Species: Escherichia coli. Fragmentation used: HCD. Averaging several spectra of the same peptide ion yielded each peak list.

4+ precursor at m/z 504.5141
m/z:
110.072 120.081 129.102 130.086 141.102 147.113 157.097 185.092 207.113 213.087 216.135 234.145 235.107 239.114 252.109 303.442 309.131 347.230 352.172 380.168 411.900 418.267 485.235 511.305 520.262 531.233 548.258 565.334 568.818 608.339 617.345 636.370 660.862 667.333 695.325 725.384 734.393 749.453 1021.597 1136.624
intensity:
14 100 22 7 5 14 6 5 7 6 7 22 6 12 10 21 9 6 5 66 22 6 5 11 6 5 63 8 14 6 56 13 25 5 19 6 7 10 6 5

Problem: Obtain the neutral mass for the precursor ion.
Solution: 2014.027 Da; that is (m/z − 1.00728) times 4.

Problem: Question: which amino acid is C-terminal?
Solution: It is lysine (K).

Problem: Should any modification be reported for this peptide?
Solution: No, nothing to report.

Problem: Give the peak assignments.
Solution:
mz,ion
147.113,y1
234.145,y2
347.230,y3
418.267,y4
565.334,y5
636.370,y6
749.453,y7
1021.597,y10
511.305,y10^2
1136.624,y11
568.818,y11^2
617.345,y12^2
411.900,y12^3
660.862,y13^2
734.393,y14^2
252.109,b2
309.131,b3
380.168,b4
239.114,b5^2
548.258,b6
695.325,b7
129.102,y1-H2O
130.086,y1-NH3
216.135,y2-H2O
608.339,y12-H2O^2
725.384,y14-H2O^2
531.233,b6-NH3
352.172,a4
520.262,a6
667.333,a7
157.097,internal SP-CO
185.092,internal SP
207.113,internal FS-CO
213.087,internal PD
235.107,internal FS
485.235,internal PDGSK
110.072,immonium H
120.081,immonium F

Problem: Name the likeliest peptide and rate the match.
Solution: HNGAPAFSPDGSKLAFALSK
Conf.: 99%
Alternative assignments: none in contention